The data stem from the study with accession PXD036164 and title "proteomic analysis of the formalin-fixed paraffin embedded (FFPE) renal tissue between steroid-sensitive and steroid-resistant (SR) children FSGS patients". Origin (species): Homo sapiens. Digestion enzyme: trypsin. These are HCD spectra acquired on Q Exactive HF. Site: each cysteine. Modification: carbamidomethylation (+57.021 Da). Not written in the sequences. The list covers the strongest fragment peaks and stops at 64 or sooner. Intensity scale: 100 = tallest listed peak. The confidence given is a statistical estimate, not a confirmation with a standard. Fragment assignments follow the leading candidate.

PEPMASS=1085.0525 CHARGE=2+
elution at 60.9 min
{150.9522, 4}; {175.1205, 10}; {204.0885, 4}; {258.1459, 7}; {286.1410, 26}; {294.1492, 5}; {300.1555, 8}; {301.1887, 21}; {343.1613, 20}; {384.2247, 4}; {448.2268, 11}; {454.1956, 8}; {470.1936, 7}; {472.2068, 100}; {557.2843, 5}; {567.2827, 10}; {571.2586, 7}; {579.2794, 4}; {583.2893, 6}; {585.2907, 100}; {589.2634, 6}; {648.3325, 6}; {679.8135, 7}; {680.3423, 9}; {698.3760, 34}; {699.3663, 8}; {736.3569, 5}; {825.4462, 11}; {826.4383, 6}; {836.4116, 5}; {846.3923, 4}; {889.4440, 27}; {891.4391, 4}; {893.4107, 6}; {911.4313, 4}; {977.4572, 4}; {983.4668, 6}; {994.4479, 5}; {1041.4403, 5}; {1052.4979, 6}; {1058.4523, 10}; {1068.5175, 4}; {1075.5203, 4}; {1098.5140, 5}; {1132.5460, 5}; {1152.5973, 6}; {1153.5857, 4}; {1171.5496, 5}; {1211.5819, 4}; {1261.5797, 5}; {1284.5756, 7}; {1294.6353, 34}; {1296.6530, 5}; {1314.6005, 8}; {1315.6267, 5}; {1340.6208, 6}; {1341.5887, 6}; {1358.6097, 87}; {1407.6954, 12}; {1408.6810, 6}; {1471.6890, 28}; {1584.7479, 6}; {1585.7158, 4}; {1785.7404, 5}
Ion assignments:
mz,ion
301.1887,y(3) +PGK
448.2268,y(4) +M[Oxidation]
648.3325,y(6) +SI
889.4440,y(9) +PGS
1132.5460,y(11) +NE
1261.5797,y(12) +E
1358.6097,y(13) +P
679.8135,y(13)(2+)
1471.6890,y(14) +L
736.3569,y(14)(2+)
286.1410,b(3) +[Formyl]-SGL
343.1613,b(4) +G
472.2068,b(5) +E
585.2907,b(6) +L
698.3760,b(7) +I
384.2247,y(4)-CH4SO
825.4462,y(9)-CH4SO
1294.6353,y(13)-CH4SO
1340.6208,y(13)-H2O
1341.5887,y(13)-NH3
454.1956,b(5)-H2O
567.2827,b(6)-H2O
258.1459,a(3)
300.1555,LGE internal
470.1936,PENE internal
589.2634,PGSSIM[Oxidation] internal
Proposed peptides:
1. [Formyl]-SGLGELILPENEPGSSIM[Oxidation]PGK | 80%
2. [Formyl]-SGLGELILPENEPGSSIMP[Oxidation]GK | 5%
Localization is not certain.
Protein match: Fumarate hydratase, mitochondrial (FH, P07954)
Protein positions: 351-371